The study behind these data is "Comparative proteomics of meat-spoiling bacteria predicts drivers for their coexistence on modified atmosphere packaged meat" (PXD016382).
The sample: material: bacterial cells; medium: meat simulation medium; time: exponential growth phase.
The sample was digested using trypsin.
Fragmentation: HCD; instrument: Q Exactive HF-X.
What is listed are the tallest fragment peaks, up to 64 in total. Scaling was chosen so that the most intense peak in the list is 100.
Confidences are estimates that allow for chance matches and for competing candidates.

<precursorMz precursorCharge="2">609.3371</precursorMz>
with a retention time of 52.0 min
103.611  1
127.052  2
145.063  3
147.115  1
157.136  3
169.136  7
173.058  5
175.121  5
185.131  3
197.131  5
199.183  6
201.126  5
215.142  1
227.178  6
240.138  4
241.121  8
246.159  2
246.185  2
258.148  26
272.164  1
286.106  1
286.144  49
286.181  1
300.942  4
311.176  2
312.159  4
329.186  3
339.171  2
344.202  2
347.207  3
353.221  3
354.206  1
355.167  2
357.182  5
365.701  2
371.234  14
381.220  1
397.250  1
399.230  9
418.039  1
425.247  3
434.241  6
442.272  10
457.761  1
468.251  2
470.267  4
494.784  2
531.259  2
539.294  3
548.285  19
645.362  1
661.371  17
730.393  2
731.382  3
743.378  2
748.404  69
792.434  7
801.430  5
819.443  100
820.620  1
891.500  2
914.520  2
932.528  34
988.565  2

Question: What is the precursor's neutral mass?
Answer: Neutral mass = 2 × (m/z − 1.00728) = 1216.660 Da.

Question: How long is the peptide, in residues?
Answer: 12 residues.

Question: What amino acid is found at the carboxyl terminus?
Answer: R (arginine).

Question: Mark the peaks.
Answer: 175.121 (y(1) +R) | 246.159 (y(2) +A) | 347.207 (y(3) +T) | 434.241 (y(4) +S) | 548.285 (y(5) +N) | 661.371 (y(6) +L) | 748.404 (y(7) +S) | 819.443 (y(8) +A) | 932.528 (y(9) +L) | 173.058 (b(2) +N[+0.9840]G) | 286.144 (b(3) +L) | 399.230 (b(4) +L) | 470.267 (b(5) +A) | 531.259 (y(5)-17) | 730.393 (y(7)-18) | 731.382 (y(7)-17) | 365.701 (y(7)-18^2) | 801.430 (y(8)-18) | 914.520 (y(9)-18) | 457.761 (y(9)-18^2) | 381.220 (b(4)-18) | 539.294 (b(6)-18) | 145.063 (a(2)) | 258.148 (a(3)) | 371.234 (a(4)) | 442.272 (a(5)) | 157.136 (int(LA-28)) | 185.131 (int(LA)) | 199.183 (int(LL-28)) | 201.126 (int(SL)) | 227.178 (int(LL)) | 272.164 (int(LAS))

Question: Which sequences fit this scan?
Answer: {"N[+0.9840]GLLASLNSTAR": "99%"}